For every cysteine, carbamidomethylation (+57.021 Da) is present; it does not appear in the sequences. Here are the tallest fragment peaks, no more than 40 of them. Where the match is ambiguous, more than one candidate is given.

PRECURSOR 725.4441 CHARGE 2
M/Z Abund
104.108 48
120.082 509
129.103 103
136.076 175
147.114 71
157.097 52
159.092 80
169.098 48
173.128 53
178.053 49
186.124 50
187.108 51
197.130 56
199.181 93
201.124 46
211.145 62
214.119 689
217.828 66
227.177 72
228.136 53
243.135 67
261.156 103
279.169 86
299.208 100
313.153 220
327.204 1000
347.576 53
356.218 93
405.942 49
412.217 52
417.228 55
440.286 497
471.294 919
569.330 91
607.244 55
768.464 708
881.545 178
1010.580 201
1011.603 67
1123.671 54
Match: [Carbamyl]-GILIEIPSIPINK (highly likely, 90%)
Elemental formula: C67H116N16O19
Precursor error: +9.2 ppm
Share of listed intensity explained: 75%
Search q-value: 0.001
From protein: alpha-L-fucosidase (NEMVEDRAFT_v1g158453, A7RGT0)
Protein's organism: Nematostella vectensis
Neutral mass: 1448.874 Da
Residues whose order the peaks leave open: G1-I2, P7-I9, P10-I11
Labelled peaks:
b3 327.204
y4 471.294
y7 768.464
b2 214.119
b4 440.286
y9 1010.580
y8 881.545
y1-H2O 129.103
y2 261.156
a3 299.208
int(LIE) 356.218
int(IL-CO) 199.181
b5 569.330
int(IL) 227.177
y1 147.114
int(IE) 243.135
int(IP) 211.145
y10 1123.671
int(SI-CO) 173.128
int(IN) 228.136
a2 186.124
int(SI) 201.124

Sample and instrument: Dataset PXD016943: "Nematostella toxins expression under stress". The biological material was derived from Nematostella vectensis. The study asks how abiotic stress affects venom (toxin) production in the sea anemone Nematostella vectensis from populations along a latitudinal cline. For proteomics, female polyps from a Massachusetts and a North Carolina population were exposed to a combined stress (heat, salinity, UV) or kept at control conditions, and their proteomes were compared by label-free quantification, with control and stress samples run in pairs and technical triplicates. Experimental condition: material: whole polyps (3 females pooled); strain: North Carolina population; treatment: control (20 °C, normal conditions). The proteins had been digested by trypsin. These are HCD spectra acquired on Q Exactive.